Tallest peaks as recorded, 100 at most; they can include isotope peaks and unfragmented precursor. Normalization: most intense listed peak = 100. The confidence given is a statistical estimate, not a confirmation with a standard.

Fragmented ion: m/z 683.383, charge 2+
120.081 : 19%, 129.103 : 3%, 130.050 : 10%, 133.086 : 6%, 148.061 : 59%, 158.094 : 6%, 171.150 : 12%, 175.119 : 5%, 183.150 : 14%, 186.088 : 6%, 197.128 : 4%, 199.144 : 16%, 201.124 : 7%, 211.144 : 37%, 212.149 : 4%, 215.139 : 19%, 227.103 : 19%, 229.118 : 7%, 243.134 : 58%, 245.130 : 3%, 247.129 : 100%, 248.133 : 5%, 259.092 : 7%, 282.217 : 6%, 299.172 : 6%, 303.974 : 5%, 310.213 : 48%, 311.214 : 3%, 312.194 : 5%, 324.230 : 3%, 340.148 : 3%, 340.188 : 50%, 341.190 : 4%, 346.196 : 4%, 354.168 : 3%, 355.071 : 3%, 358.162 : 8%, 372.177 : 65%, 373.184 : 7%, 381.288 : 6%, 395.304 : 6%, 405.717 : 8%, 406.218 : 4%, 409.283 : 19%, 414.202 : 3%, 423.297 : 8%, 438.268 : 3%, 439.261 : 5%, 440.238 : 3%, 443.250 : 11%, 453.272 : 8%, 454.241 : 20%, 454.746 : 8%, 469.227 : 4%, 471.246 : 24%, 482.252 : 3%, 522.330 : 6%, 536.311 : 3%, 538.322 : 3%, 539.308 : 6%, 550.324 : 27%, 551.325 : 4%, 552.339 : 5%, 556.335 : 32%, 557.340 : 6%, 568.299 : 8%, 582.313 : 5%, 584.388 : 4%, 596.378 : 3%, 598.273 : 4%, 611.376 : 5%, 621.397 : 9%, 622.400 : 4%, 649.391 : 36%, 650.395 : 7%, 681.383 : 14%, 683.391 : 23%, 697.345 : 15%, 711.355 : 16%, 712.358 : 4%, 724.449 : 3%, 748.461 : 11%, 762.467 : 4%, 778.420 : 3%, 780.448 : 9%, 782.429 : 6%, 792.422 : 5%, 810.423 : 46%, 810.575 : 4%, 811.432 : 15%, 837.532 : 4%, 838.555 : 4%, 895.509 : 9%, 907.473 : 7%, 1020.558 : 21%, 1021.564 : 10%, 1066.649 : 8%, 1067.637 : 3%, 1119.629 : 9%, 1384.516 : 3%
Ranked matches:
1. IEEVPELPLVVE: 99%
Calculated mass: 1364.7439 Da; Cleavages seen: 10 of 11; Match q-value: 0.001; Observed mass: 1364.751 Da; Cleavage: one end was not made by the enzyme; Stretches of unproven order: I1-E2
Peak identities: 148.061 y1, 247.129 y2, 346.196 y3, 556.335 y5, 895.509 y8, 243.134 b2, 372.177 b3, 471.246 b4, 568.299 b5, 697.345 b6, 810.423 b7, 907.473 b8, 1020.558 b9, 1119.629 b10, 130.050 y1-H2O, 229.118 y2-H2O, 538.322 y5-H2O, 780.448 y7-H2O, 354.168 b3-H2O, 792.422 b7-H2O, 215.139 a2, 443.250 a4, 782.429 a7, 171.150 int VV-CO, 183.150 int LP-CO, 197.128 int VP, 199.144 int VV, 211.144 int LP, 227.103 int PE, 259.092 int EE, 310.213 int PLV, 324.230 int LPL, 340.148 int EEV-H2O, 340.188 int PEL, 358.162 int EEV, 409.283 int PLVV, 423.297 int LPLV, 453.272 int ELPL, 550.324 int PELPL, 649.391 int PELPLV, 212.149 int LP+i, 248.133 y2+i, 311.214 int PLV+i, 341.190 int PEL+i, 373.184 b3+i, 551.325 int PELPL+i, 557.340 y5+i, 650.395 int PELPLV+i, 811.432 b7+i, 1021.564 b9+i

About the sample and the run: Sample origin: Homo sapiens. Protease used: trypsin. Tandem mass spectra were obtained on Q Exactive by means of HCD fragmentation.